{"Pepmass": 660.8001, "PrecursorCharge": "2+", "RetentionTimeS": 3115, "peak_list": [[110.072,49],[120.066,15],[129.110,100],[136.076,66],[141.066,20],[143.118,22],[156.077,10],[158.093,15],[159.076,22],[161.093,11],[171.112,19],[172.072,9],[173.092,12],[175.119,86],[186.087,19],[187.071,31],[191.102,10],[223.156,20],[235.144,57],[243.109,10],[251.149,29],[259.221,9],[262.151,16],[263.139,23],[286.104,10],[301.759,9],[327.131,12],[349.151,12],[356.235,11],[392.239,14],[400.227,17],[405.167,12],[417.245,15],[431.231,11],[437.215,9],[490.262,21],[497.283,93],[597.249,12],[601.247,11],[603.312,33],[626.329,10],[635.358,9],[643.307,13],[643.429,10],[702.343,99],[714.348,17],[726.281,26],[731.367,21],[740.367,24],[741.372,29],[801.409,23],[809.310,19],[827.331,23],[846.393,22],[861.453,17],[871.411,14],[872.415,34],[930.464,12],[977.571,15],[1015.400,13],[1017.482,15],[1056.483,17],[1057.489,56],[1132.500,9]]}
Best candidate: TSDSEVPDVESR (prob. 0.99)
Formula: C52H85N15O25
Calculated mass: 1319.5841 Da
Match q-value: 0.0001
Neutral mass: 1319.586 Da
What each peak is: 158.093 [y1-NH3], 161.093 [a2], 175.119 [y1], 262.151 [y2], 286.104 [b3-H2O], 490.262 [y4], 601.247 [b6-H2O], 702.343 [y6], 801.409 [y7], 1017.482 [y9]

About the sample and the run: Sample: Homo sapiens. Conditions of this sample: material: brain tissue, entorhinal cortex; clinical group: Alzheimer's disease (Braak stage III-IV); extract: NAS-d3 chemical acetylation, unenriched peptides (global proteome and acetylome). Cleavage enzyme: trypsin. Instrument: Q Exactive HF, HCD.